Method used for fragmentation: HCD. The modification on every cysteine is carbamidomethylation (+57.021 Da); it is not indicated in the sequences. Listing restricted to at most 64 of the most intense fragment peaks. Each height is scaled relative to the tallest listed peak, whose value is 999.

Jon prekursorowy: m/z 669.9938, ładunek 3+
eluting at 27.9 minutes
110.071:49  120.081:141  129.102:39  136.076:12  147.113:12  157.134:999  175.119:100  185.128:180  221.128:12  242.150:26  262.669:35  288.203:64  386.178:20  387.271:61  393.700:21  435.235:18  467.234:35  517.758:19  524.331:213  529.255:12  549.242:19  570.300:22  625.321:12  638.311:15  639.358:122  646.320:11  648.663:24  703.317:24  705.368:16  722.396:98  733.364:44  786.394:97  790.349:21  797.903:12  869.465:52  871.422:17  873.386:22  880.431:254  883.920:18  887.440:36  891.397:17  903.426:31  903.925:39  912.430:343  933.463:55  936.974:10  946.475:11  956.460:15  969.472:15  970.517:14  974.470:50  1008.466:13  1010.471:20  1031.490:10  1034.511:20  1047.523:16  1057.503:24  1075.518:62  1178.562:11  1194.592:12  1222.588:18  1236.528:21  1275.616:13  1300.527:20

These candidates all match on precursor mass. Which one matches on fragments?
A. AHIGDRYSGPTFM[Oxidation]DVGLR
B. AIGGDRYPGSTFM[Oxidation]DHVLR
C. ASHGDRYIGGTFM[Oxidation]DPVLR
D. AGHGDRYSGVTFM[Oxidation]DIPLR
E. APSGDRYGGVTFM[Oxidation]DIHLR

Choose B, AIGGDRYPGSTFM[Oxidation]DHVLR. Matching b and y ions: 2 for A, 25 for B, 3 for C, 2 for D and 2 for E.

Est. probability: 0.99
Fragment assignments: 175.119 [y1], 288.203 [y2], 387.271 [y3], 524.331 [y4], 262.669 [y4^2+], 639.358 [y5], 786.394 [y6], 393.700 [y6^2+], 933.463 [y7], 467.234 [y7^2+], 1034.511 [y8], 517.758 [y8^2+], 1178.562 [y10], 1275.616 [y11], 638.311 [y11^2+], 883.920 [y15^2+], 912.430 [y16^2+], 646.320 [y17^3+], 185.128 [b2], 242.150 [b3], 570.300 [b6], 733.364 [b7], 887.440 [b9], 974.470 [b10], 1075.518 [b11], 1222.588 [b12], 722.396 [y6-CH4SO], 869.465 [y7-CH4SO], 435.235 [y7-CH4SO^2+], 970.517 [y8-CH4SO], 880.431 [y16-CH4SO^2+], 903.426 [y16-H2O^2+], 903.925 [y16-NH3^2+], 956.460 [b10-H2O], 1057.503 [b11-H2O], 529.255 [b11-H2O^2+], 157.134 [a2], 705.368 [a7], 946.475 [a10], 1047.523 [a11], 1194.592 [a12], 648.663 [precursor-CH4SO^3+], 386.178 [internal GGDR], 110.071 [imm H], 120.081 [imm F], 136.076 [imm Y]